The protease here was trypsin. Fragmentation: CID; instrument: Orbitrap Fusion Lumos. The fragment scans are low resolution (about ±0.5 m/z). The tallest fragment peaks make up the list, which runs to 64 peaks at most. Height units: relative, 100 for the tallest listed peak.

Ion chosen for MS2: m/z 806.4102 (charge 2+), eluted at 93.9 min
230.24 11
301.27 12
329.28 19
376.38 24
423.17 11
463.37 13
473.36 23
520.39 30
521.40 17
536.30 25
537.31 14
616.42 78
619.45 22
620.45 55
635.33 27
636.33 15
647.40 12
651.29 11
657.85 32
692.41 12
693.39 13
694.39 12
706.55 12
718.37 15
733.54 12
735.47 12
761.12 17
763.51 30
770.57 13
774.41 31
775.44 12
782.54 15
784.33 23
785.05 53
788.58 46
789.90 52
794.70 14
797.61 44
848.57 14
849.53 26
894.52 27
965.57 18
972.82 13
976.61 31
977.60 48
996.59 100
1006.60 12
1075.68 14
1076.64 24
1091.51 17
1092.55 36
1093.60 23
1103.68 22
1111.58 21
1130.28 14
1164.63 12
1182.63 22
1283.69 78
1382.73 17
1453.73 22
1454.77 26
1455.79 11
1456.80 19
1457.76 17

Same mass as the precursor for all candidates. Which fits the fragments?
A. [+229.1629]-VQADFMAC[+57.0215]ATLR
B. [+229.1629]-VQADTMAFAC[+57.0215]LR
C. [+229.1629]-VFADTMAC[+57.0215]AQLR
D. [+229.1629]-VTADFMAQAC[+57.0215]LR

The answer is D.

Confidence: 0.99
Peak identities:
mz,ion
301.27,a1
329.28,b1
473.36,a3
616.42,b4
647.40,y5
718.37,y6
735.47,a5
763.51,b5
797.61,precursor-H2O 2+
849.53,y7
894.52,b6
965.57,b7
996.59,y8
1075.68,b8-H2O
1076.64,b8-NH3
1111.58,y9
1164.63,b9
1182.63,y10
1283.69,y11